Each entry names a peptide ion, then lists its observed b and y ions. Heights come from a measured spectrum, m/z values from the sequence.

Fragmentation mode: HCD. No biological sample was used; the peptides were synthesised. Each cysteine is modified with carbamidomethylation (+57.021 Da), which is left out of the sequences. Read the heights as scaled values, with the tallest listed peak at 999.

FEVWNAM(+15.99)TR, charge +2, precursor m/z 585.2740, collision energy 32
(175.119,40) y1;
(276.167,40) y2;
(277.118,999) b2;
(376.187,110) b3;
(397.684,40) y6^2+;
(423.202,60) y3;
(447.219,20) y7^2+;
(494.239,150) y4;
(562.266,20) b4;
(608.282,410) y5;
(794.361,519) y6;
(893.430,300) y7;
(1022.472,40) y8

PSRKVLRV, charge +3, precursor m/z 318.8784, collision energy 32
(185.092,70) b2;
(274.187,60) y2;
(341.224,60) b6^2+;
(385.772,50) y6^2+;
(387.271,420) y3;
(429.288,999) y7^2+;
(469.288,50) b4;
(486.340,200) y4;
(614.435,200) y5

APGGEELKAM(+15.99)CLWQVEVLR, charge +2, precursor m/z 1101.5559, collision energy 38
(169.097,254) b2;
(175.119,999) y1;
(226.119,54) b3;
(283.140,218) b4;
(288.203,327) y2;
(387.271,654) y3;
(412.183,436) b5;
(516.314,618) y4;
(541.225,672) b6;
(615.382,563) y5;
(637.299,36) b12^2+;
(654.309,545) b7;
(743.441,636) y6;
(774.905,109) y12^2+;
(782.404,381) b8;
(831.447,36) y13^2+;
(853.441,272) b9;
(929.520,981) y7;
(1042.604,490) y8;
(1202.635,708) y9;
(1349.670,109) y10;
(1420.708,182) y11

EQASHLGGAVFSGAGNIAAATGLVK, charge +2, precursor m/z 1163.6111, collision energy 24
(147.113,50) y1;
(246.181,150) y2;
(359.265,50) y3;
(416.287,250) y4;
(517.334,300) y5;
(553.237,400) b5;
(588.372,250) y6;
(659.409,350) y7;
(666.321,999) b6;
(723.342,250) b7;
(730.446,300) y8;
(780.363,150) b8;
(834.410,50) b18^2+;
(851.401,450) b9;
(869.929,100) b19^2+;
(950.469,849) b10;
(956.026,400) y21^2+;
(957.573,50) y10;
(984.482,200) b22^2+;
(999.542,350) y22^2+;
(1014.594,200) y11;
(1035.061,250) y23^2+;
(1041.024,250) b23^2+;
(1090.558,350) b24^2+;
(1097.537,500) b11;
(1099.090,150) y24^2+;
(1142.653,300) y13;
(1184.569,150) b12;
(1229.685,400) y14;
(1241.591,100) b13;
(1312.628,150) b14;
(1376.753,649) y15;
(1475.822,300) y16;
(1546.859,100) y17;
(1596.776,100) b17;
(1603.880,200) y18;
(1660.902,749) y19;
(1667.814,200) b18;
(1738.851,150) b19;
(1773.986,250) y20;
(1809.888,150) b20

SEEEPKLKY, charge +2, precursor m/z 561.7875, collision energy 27
(182.081,320) y1;
(217.082,999) b2;
(310.176,180) y2;
(324.708,30) y5^2+;
(346.124,310) b3;
(423.260,60) y3;
(453.750,150) y7^2+;
(471.251,90) b8^2+;
(475.167,130) b4;
(518.271,70) y8^2+;
(551.355,40) y4;
(648.408,679) y5;
(700.315,30) b6;
(777.451,150) y6;
(813.399,190) b7;
(906.493,450) y7;
(941.494,130) b8

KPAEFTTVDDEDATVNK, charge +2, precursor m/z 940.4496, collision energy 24
(226.155,370) b2;
(261.156,909) y2;
(360.224,330) y3;
(426.235,350) b4;
(461.272,150) y4;
(532.309,480) y5;
(573.303,360) b5;
(674.351,200) b6;
(674.799,150) b12^2+;
(760.841,240) b14^2+;
(775.398,190) b7;
(776.378,220) y7;
(874.467,290) b8;
(876.402,999) y16^2+;
(891.405,350) y8;
(989.494,380) b9;
(1006.432,450) y9;
(1104.521,250) b10;
(1105.501,280) y10;
(1206.548,150) y11;
(1307.596,400) y12;
(1348.590,629) b12;
(1419.627,280) b13;
(1454.665,200) y13;
(1520.675,330) b14;
(1619.744,609) b15;
(1654.744,470) y15

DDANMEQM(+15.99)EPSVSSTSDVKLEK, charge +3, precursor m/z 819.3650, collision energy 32
(147.113,136) y1;
(231.061,939) b2;
(276.155,121) y2;
(302.098,394) b3;
(389.239,288) y3;
(416.141,379) b4;
(460.258,91) y8^2+;
(517.334,333) y4;
(547.182,197) b5;
(547.290,121) y10^2+;
(616.403,318) y5;
(688.867,469) y13^2+;
(731.430,242) y6;
(753.388,76) y14^2+;
(818.462,379) y7;
(826.906,121) y15^2+;
(919.509,272) y8;
(955.457,106) y17^2+;
(1006.542,454) y9;
(1020.977,91) y18^2+;
(1093.573,999) y10;
(1192.642,197) y11;
(1279.674,76) y12;
(1376.727,772) y13

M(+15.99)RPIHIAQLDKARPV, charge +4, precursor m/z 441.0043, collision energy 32
(118.086,50) y1;
(215.139,210) y2;
(285.690,150) y5^2+;
(304.144,60) b2;
(326.173,619) b5^2+;
(343.203,110) y6^2+;
(371.240,180) y3;
(382.715,250) b6^2+;
(399.745,50) y7^2+;
(401.197,20) b3;
(416.579,160) y11^3+;
(418.234,410) b7^2+;
(440.580,20) b11^3+;
(442.277,999) y4;
(463.775,100) y8^2+;
(482.263,460) b8^2+;
(499.293,609) y9^2+;
(514.281,589) b4;
(516.293,60) b13^3+;
(538.805,40) b9^2+;
(555.835,470) y10^2+;
(570.372,470) y5;
(596.319,120) b10^2+;
(624.365,140) y11^2+;
(651.340,310) b5;
(685.399,360) y6;
(764.424,50) b6;
(798.483,220) y7;
(835.461,70) b7;
(926.542,70) y8;
(997.579,60) y9